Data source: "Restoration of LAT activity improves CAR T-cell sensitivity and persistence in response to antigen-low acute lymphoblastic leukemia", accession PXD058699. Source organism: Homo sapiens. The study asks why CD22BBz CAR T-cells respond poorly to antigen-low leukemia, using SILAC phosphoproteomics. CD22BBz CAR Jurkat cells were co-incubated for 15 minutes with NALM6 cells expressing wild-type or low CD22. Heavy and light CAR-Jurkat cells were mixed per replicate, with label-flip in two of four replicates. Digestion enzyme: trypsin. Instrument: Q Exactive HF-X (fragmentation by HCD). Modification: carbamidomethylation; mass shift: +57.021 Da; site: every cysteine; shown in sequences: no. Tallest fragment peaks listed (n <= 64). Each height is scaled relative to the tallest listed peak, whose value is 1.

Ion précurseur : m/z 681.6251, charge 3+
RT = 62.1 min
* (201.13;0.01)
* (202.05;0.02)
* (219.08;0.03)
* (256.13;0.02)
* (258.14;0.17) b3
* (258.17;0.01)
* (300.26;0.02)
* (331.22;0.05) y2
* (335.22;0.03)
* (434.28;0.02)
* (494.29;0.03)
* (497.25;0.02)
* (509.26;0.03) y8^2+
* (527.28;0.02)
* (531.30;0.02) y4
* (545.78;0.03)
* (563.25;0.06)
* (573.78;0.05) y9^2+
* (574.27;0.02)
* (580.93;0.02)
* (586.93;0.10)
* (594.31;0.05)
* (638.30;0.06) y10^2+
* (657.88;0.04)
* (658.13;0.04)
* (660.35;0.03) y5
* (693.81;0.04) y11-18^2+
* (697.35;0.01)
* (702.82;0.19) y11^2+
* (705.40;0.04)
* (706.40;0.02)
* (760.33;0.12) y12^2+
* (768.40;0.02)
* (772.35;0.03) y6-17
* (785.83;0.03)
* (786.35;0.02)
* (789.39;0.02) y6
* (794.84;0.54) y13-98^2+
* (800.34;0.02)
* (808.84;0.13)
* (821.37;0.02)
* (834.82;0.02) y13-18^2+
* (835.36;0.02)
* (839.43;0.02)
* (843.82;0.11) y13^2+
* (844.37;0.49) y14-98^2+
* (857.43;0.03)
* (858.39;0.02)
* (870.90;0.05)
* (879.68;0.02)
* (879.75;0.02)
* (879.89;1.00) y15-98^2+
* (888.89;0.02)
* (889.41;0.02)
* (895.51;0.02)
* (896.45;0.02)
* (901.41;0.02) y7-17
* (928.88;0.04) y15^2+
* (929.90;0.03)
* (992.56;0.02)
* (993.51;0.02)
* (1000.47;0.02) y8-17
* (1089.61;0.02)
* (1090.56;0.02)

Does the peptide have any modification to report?
Yes, namely phosphorylation on S5.

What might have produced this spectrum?
1. SVAVS(+79.97)DEEEVEEEAERR - 99%

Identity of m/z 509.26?
Assignment for m/z 509.26: y8^2+, i.e. the last 8 residues (VEEEAERR), charge 2+.

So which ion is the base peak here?
The ion y15-98^2+ accounts for m/z 879.89: the last 15 residues (AVSDEEEVEEEAERR), charge 2+ after loss of phosphoric acid.

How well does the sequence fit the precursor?
The expected m/z is 681.6232, making the error +2.8 ppm.